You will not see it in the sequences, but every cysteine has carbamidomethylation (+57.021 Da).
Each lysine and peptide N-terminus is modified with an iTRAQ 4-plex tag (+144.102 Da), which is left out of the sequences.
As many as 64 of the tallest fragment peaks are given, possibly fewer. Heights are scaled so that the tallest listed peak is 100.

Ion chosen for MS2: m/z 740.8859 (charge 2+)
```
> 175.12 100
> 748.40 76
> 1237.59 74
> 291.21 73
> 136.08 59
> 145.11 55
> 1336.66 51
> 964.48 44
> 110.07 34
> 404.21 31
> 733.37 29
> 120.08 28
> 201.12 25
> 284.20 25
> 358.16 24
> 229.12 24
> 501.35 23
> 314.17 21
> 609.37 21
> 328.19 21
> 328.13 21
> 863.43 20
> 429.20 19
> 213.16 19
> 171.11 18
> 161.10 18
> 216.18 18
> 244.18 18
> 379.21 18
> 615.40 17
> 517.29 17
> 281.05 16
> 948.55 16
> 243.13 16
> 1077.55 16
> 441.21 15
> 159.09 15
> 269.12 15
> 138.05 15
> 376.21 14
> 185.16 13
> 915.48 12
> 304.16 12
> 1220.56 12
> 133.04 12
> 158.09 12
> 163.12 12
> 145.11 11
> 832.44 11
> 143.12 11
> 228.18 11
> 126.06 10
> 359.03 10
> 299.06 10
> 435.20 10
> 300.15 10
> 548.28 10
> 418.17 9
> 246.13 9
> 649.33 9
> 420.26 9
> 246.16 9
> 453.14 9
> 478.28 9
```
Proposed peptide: VCLTDVTIMER
ID confidence: secure, 99%
Mods: only the fixed ones
Molecular formula: C59[13C]3H109N16[15N]O20S2
Theoretical neutral mass: 1479.7547 Da
Mass error: +1.7 ppm
Explained intensity: 43%
Bond coverage: 10 of 10
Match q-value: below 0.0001
From protein: DNA repair protein RAD50 (Rad50, P70388)
Organism: Mus musculus
Marked peaks: 133.04 [C(cam) immonium], 145.11 [intact tag], 158.09 [y1-NH3+], 175.12 [y1+], 216.18 [a1+], 244.18 [b1+], 304.16 [y2+], 376.21 [a2+], 404.21 [b2+], 418.17 [y3-NH3+], 435.20 [y3+], 517.29 [b3+], 548.28 [y4+], 649.33 [y5+], 733.37 [b5+], 748.40 [y6+], 832.44 [b6+], 863.43 [y7+], 915.48 [b7-H2O+], 964.48 [y8+], 1077.55 [y9+], 1220.56 [y10-NH3+], 1237.59 [y10+]

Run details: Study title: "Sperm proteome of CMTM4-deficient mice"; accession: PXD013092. The analysed material came from Mus musculus. Sample details: material: sperm; itraq mix: Cmtm4 knockout and wild type. Peptides were produced with trypsin as the protease. The instrument used was Q Exactive.